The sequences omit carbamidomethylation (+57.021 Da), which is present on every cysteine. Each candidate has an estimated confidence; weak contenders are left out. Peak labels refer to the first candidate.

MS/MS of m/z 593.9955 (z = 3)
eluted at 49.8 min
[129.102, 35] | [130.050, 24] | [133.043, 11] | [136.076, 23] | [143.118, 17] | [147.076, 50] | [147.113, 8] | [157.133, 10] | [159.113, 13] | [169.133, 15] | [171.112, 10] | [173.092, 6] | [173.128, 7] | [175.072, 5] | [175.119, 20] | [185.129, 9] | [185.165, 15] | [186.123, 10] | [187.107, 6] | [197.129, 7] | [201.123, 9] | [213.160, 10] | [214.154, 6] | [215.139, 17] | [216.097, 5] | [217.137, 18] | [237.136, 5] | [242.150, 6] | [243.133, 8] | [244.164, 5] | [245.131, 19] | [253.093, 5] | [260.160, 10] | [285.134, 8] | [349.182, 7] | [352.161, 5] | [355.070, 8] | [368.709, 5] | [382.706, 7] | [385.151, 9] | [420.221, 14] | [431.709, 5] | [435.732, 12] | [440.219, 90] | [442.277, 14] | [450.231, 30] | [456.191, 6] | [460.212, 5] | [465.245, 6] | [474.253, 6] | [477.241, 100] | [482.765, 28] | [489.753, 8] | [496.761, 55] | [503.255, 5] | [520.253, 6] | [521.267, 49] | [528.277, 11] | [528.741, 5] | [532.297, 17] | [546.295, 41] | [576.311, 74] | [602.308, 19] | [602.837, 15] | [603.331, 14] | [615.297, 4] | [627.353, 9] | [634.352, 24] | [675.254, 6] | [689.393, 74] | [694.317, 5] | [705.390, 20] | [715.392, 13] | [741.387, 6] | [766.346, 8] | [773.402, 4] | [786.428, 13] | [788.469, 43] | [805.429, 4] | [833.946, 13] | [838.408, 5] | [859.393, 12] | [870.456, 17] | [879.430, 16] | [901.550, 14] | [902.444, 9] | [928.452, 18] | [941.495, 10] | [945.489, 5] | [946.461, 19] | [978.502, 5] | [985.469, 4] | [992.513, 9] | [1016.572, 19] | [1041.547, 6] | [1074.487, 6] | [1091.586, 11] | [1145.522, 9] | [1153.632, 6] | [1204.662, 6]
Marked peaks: 175.119 y1 +R, 420.221 y4 +GST, 477.241 y5 +G, 576.311 y6 +V, 689.393 y7 +L, 788.469 y8 +V, 901.550 y9 +I, 1016.572 y10 +D, 1153.632 y11 +H, 741.387 y14^2 +NDV, 805.429 y15^2 +K, 833.946 y16^2 +G, 171.112 b2 +LG, 528.277 b5 +KND, 382.706 b7^2 +VH, 879.430 b8 +D, 440.219 b8^2, 992.513 b9 +I, 496.761 b9^2, 1091.586 b10 +V, 546.295 b10^2, 1204.662 b11 +L, 602.837 b11^2, 460.212 y5-NH3, 431.709 b8-NH3^2, 143.118 a2, 185.165 IV-CO internal, 186.123 GK internal, 213.160 IV internal, 237.136 VH internal, 253.093 HD internal, 352.161 DVH internal, 465.245 VHDI internal
Match: LGKNDVHDIVLVGGSTR
Match probability: 0.99
Runners-up: -
Elemental formula: C76H130N24O25; Precursor error: +0.4 ppm; Backbone bonds with an ion: 13 of 16; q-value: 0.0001; Measured neutral mass: 1778.965 Da; Order taken from the database: N4-D5, G14-T16

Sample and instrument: Sample from Giardia lamblia ATCC 50803. Sample conditions: material: trophozoite cells; medium: TYI-S-33; strain: WB-C6; genotype: parental, metronidazole sensitive. The peptides result from digestion with trypsin. Data were collected with HCD fragmentation on Q Exactive Plus.